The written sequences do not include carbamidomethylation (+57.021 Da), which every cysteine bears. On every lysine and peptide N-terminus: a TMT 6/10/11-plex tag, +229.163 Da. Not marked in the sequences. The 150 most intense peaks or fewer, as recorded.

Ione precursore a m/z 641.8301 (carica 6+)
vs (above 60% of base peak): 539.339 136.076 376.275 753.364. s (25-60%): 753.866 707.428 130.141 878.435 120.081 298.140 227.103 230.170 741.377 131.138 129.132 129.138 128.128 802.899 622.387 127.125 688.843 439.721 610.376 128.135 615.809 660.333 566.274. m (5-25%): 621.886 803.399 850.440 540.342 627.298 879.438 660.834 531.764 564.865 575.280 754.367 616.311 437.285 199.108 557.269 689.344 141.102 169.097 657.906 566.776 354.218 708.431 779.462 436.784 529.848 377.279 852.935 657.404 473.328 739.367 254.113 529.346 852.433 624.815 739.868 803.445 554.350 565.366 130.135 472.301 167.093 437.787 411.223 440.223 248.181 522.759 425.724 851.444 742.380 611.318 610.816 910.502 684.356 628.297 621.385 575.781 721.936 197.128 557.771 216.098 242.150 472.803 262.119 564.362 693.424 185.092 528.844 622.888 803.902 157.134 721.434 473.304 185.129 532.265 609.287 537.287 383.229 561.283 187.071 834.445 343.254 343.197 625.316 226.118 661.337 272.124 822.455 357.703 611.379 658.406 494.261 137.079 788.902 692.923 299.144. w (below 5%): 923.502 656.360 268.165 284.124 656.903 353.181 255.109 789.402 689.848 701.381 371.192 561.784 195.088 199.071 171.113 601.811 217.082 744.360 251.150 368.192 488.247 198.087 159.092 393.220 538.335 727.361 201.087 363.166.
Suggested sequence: GYSFGHPSSVAGEVVFNTGLGGYPEALTDPAYK (99%)
Formula: C171[13C]8H263N39[15N]2O53; Calculated monoisotopic mass: 3844.9354 Da; Intensity explained: 77%; Bond coverage: 19 of 32; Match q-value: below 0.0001; Protein: Carbamoyl-phosphate synthase [ammonia], mitochondrial (Cps1, Q8C196); Organism: Mus musculus; Measured neutral mass: 3844.937 Da
Marked peaks: y1 at 376.28; y2 at 539.34; y3 at 610.38; y4 at 707.43; y4^2+ at 354.22; y5 at 822.46; y6 at 923.50; b3 at 537.29; b4 at 684.36; b5 at 741.38; b6 at 878.44; b6^2+ at 439.72; b7^2+ at 488.25; b8^2+ at 531.76; b9^2+ at 575.28; b10^2+ at 624.82; b11^2+ at 660.33; b12^2+ at 688.84; b13^2+ at 753.36; b14^2+ at 802.90; b15^2+ at 852.43; b8-18^2+ at 522.76; b9-18^2+ at 566.27; b10-18^2+ at 615.81; b13-18^2+ at 744.36; a4 at 656.36; a6 at 850.44; internal-PA-28 at 141.10; internal-AL-28 at 157.13; internal-GH-28 at 167.09; internal-PA at 169.10; internal-VA at 171.11; internal-PS at 185.09; internal-AL at 185.13; internal-GE at 187.07; internal-GH at 195.09; internal-NT-18 at 198.09; internal-TD-18 at 199.07; internal-PE-28 at 199.11; internal-EA at 201.09; internal-NT at 216.10; internal-TD at 217.08; internal-PE at 227.10; internal-PSS-18 at 254.11; internal-FN at 262.12; internal-PSS at 272.12; internal-DPA at 284.12; internal-PEA at 298.14; internal-FNT at 363.17; internal-PSSV at 371.19; internal-PEAL at 411.22; internal-PEALTD at 627.30; imm(F) at 120.08; imm(Y) at 136.08; intact tag at 230.17; reporter at 127.13; reporter at 128.13; reporter at 128.14; reporter at 129.13; reporter at 129.14; reporter at 130.14; reporter at 130.14; reporter at 131.14; imm(Y) 13C at 137.08; internal-PEA 13C at 299.14; y1 13C at 377.28; b6^2+ 13C at 440.22; b8^2+ 13C at 532.27; y2 13C at 540.34; b9-18^2+ 13C at 566.78; b9^2+ 13C at 575.78; y3 13C at 611.38; b10-18^2+ 13C at 616.31; b10^2+ 13C at 625.32; internal-PEALTD 13C at 628.30; b11^2+ 13C at 660.83; b11^2+ 13C2 at 661.34; b12^2+ 13C at 689.34; b12^2+ 13C2 at 689.85; y4 13C at 708.43; b5 13C at 742.38; b13^2+ 13C at 753.87; b13^2+ 13C2 at 754.37; b14^2+ 13C at 803.40; b14^2+ 13C2 at 803.90; a6 13C at 851.44; b15^2+ 13C at 852.94; b6 13C at 879.44

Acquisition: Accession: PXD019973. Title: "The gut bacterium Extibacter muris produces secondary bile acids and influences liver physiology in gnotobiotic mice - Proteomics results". Biological source: Mus musculus. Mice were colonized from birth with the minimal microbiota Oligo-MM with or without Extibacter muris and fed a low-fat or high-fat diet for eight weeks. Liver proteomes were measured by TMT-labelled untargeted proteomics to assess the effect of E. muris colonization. Recorded for this sample: material: liver. The enzyme used for digestion was trypsin. The measurements were made on Q Exactive HF.